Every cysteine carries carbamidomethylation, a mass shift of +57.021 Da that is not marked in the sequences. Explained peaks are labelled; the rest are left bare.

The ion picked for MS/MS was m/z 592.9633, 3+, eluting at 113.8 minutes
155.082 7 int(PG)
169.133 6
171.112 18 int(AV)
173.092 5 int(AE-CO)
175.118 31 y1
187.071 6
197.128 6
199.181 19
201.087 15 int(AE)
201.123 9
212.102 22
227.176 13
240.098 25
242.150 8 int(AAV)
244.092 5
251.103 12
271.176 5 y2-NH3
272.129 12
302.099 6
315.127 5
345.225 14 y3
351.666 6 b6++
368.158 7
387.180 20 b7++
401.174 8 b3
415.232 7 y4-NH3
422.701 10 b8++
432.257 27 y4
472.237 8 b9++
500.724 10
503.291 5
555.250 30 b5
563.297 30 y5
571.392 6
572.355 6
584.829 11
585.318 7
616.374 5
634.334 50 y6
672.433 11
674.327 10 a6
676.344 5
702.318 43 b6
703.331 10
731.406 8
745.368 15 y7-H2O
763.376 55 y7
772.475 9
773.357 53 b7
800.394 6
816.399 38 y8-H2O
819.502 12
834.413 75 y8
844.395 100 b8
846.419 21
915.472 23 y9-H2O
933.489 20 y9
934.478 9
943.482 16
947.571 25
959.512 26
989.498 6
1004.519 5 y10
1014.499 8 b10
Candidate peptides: {"RDEPGFAAVAEAMSGLR": "99%"}
Elemental formula: C75H121N23O25S | Calculated mass: 1775.8625 Da | Bond coverage: 12 of 16 | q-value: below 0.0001 | Organism: Cupriavidus metallidurans | Precursor neutral mass: 1775.868 Da | Residues the ladder does not order: R1-E3, P4-G5, G15-L16
Apparently also in the isolation window: LLLDDLISQR, 2+, precursor 593.35. Ions: b2 227.176, y4 503.291, y5 616.374, y6 731.406, y8 959.512

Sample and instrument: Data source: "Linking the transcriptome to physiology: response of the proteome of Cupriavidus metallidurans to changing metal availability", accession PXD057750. Taxonomy: Cupriavidus metallidurans CH34. Experimental condition: medium: Tris-buffered mineral salt medium with sodium gluconate. The proteins underwent trypsin digestion. Acquisition details: instrument Orbitrap Exploris 480, fragmentation HCD.